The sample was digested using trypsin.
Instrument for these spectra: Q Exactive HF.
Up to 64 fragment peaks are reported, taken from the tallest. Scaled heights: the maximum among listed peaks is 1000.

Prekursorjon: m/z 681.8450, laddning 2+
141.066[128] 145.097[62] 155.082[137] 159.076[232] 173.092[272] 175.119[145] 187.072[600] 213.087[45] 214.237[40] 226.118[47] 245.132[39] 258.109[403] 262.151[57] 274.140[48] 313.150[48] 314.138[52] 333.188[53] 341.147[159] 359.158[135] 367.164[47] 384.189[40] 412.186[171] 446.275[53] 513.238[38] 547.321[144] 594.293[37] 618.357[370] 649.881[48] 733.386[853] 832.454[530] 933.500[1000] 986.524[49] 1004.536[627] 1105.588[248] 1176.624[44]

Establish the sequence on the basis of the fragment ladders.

With m/z 681.8450 and charge 2+, the precursor has a neutral mass of 1361.675 Da.

y series read C-terminus first; origin at water plus a proton (19.018):
y1 175.119: +156.101 = R
y2 262.151: +87.032 = S
y3 333.188: +71.037 = A
y4 446.275: +113.087 = L/I
y5 547.321: +101.046 = T
y6 618.357: +71.036 = A
y7 733.386: +115.029 = D
y8 832.454: +99.068 = V
y9 933.500: +101.046 = T
y10 1004.536: +71.036 = A
y11 1105.588: +101.052 = T
y12 1176.624: +71.036 = A
Gap from the last y ion to MH+: 186.06 = maybe A + D, or E + G; order not shown

We read the b series from the N-terminus, starting from a proton (1.007):
b(n) 187.072: +186.065 = maybe W, or A + D, or E + G; order not shown
b(n) 258.109: +71.037 = A
b(n) 359.158: +101.049 = T

Together the steps give <gap 186.065>ATATVDATLASR, with each open stretch written as its mass. Any L could be I.

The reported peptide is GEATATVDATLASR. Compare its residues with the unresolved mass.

GE weighs 186.064, for the gap of 186.065.
Whole peptide: calculated 1361.679 Da, measured 1361.675.

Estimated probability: 0.99
Interpreted peaks:
933.500 → y9
733.386 → y7
1004.536 → y10
187.072 → b2
832.454 → y8
258.109 → b3
618.357 → y6
173.092 → int(AT)
1105.588 → y11
159.076 → a2
412.186 → b5-18
341.147 → b4-18
175.119 → y1
547.321 → y5
155.082 → int(AT-18)
359.158 → b4
145.097 → int(AT-28)
262.151 → y2
333.188 → y3
446.275 → y4
986.524 → y10-18
274.140 → int(TAT)
1176.624 → y12